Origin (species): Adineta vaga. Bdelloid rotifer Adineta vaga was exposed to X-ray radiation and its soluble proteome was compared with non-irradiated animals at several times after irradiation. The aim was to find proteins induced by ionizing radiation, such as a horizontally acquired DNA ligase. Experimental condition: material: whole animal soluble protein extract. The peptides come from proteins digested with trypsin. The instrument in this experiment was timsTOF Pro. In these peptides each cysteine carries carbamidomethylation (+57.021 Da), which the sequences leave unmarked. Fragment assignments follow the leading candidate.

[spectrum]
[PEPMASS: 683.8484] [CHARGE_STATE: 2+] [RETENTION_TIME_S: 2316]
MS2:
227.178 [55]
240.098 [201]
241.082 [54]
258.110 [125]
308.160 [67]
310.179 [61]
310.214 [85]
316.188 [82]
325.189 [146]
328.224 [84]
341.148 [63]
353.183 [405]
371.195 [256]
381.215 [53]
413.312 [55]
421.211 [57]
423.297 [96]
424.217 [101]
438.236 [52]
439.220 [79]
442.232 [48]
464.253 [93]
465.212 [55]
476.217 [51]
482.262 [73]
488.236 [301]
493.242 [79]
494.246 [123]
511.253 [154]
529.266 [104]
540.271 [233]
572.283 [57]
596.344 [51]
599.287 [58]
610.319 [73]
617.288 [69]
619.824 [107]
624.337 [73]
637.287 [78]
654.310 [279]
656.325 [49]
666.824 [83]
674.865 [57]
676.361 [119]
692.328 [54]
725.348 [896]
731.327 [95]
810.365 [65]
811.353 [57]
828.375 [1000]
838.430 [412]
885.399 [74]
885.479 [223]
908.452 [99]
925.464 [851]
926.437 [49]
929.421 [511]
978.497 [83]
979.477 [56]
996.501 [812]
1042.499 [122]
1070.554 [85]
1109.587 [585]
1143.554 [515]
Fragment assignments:
y2 +YK	310.179
y3 +E	439.220
y4 +T	540.271
y5 +N	654.310
y6 +A	725.348
y7 +L	838.430
y8 +S	925.464
y9 +A	996.501
y10 +L	1109.587
b2 +EQ	258.110
b3 +L	371.195
b4 +A	442.232
b5 +S	529.266
y3-18	421.211
y5-17	637.287
y8-17	908.452
y9-18	978.497
y9-17	979.477
y11-18^2	610.319
b2-18	240.098
b2-17	241.082
b3-18	353.183
b4-18	424.217
b5-18	511.253
b6-18	624.337
Possible identities: {"EQLASLANTEYK": "very high, 99%"}
Theoretical neutral mass: 1365.6776 Da; Backbone bonds with an ion: 9 of 11; Precursor neutral mass: 1365.682 Da